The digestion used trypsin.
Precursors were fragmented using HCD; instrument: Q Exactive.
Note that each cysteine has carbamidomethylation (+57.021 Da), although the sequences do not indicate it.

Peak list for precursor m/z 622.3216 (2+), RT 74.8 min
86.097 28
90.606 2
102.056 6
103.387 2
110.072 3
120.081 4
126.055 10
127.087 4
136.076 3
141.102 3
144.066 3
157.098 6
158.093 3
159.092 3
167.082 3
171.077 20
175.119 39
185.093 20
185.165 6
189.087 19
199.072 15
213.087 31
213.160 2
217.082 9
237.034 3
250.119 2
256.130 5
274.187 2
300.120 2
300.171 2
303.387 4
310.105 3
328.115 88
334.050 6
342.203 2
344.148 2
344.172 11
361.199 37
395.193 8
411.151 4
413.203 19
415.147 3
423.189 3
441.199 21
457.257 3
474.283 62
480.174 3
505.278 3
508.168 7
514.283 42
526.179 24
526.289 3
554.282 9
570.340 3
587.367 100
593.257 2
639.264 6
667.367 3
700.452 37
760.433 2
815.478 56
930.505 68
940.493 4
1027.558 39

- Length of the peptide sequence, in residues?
  A total of 10 residues.

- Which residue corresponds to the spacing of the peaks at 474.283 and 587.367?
  The two peaks differ by 113.084; this matches leucine or isoleucine (L/I), residue mass 113.084.

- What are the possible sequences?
  ESPDDIIIWR, 0.99

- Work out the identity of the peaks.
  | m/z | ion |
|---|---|
| 86.097 | imm(L/I) |
| 102.056 | a1 |
| 157.098 | internal SP-CO |
| 158.093 | y1-NH3 |
| 159.092 | imm(W) |
| 167.082 | internal SP-H2O |
| 175.119 | y1 |
| 185.093 | internal SP |
| 189.087 | a2 |
| 199.072 | b2-H2O |
| 213.087 | internal PD |
| 217.082 | b2 |
| 300.120 | internal SPD |
| 300.171 | internal IW |
| 328.115 | internal PDD |
| 342.203 | internal DII |
| 344.148 | internal DDI |
| 344.172 | y2-NH3 |
| 361.199 | y2 |
| 411.151 | b4-H2O |
| 415.147 | internal SPDD |
| 441.199 | internal PDDI |
| 457.257 | y3-NH3 |
| 474.283 | y3 |
| 505.278 | y8-H2O(2+) |
| 514.283 | y8(2+) |
| 526.179 | b5-H2O |
| 554.282 | internal PDDII |
| 570.340 | y4-NH3 |
| 587.367 | y4 |
| 639.264 | b6-H2O |
| 667.367 | internal PDDIII |
| 700.452 | y5 |
| 815.478 | y6 |
| 930.505 | y7 |
| 1027.558 | y8 |

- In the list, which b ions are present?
  b2.

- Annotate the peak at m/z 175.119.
  m/z 175.119 is identified as y1, representing the last residue (R), charge 1+.

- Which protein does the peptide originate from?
  Hydroxymethylbilane synthase (HNP85_000573, A0A8T4H2I5), residues 96 to 105; number of other genes with the same peptide: 9.

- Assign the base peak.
  m/z 587.367 is due to y4, that is, the last 4 residues (IIWR), charge 1+.